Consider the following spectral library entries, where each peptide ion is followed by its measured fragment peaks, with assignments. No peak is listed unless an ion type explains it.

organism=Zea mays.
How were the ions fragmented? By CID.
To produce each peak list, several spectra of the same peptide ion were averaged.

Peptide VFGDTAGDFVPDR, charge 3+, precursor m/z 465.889
120.082 12 imm. F
175.120 6 y1
194.103 3 y3^2
219.150 7 a2
247.145 2 b2
290.145 2 y2
320.129 2 int FGD
370.175 2 y3-17
387.204 100 y3
419.194 2 b4
486.273 22 y4
520.247 3 b5
573.257 2 b6-18
591.279 6 b6
633.342 20 y5
634.336 1 y5+i
745.330 2 b8-18
763.333 31 b8
805.389 9 y7
892.392 7 b9-18
910.399 23 b9
Estimated confidence: secure

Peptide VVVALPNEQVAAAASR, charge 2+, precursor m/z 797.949
270.177 7 int VVA
284.192 8 int VAL
298.207 15 b3
341.248 6 a4
369.243 41 b4
383.258 27 int VVAL
454.221 4 int LPNE
454.332 10 a5
475.252 6 y5
482.325 32 b5
546.291 8 y6
557.277 31 y11^2
613.818 12 y12^2
645.358 6 y7
698.871 11 y14^2
773.412 8 y8
1016.492 6 y10
1096.529 4 y11-17
1113.550 100 y11
1226.633 9 y12
1297.672 6 y13
Estimated confidence: secure

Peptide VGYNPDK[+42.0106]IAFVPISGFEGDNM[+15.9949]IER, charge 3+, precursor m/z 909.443
298.171 5 int PIS
417.239 4 y3
434.197 6 b4
500.769 8 b9^2
563.737 4 y9^2
565.791 3 b10-17^2
574.303 37 b10^2
592.248 4 y10^2
615.326 4 b11-17^2
623.836 82 b11^2
631.300 7 int PISGFE
635.763 10 y11^2
672.361 15 b12^2
678.316 8 y5
708.831 3 y13-64^2
728.904 22 b13^2
731.825 4 y13-18^2
732.325 4 y13-17^2
740.830 100 y13^2
772.419 20 b14^2
790.364 10 y14^2
791.924 5 b15-18^2
793.340 7 y6
800.930 9 b15^2
850.361 32 y7
874.463 11 b16^2
903.438 6 prec-18^3
938.983 15 b17^2
967.495 3 b18^2
979.403 20 y8
1126.471 9 y9
1147.067 4 y20^2
1147.594 15 b10
1183.491 17 y10
1246.668 39 b11
1270.522 16 y11
1383.606 3 y12
1480.657 16 y13
Estimated confidence: probable
Lower-ranked matches: [+42.0106]-VGYNPDKIAFVPISGFEGDNM[+15.9949]IER, outside chance

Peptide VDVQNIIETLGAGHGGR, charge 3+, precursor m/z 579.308
314.165 13 b3
426.212 16 y4
457.198 16 int DVQN
468.725 12 y10-18^2
477.733 13 y10^2
483.237 23 y5
534.274 26 y11^2
554.269 19 y6
590.819 30 y12^2
611.290 100 y7
647.836 29 y13^2
669.347 16 b6
702.860 15 y14-18^2
703.356 23 y14-17^2
711.867 21 y14^2
724.375 44 y8
761.402 17 y15^2
818.912 18 y16^2
825.421 52 y9
954.463 80 y10
1067.548 31 y11
Estimated confidence: secure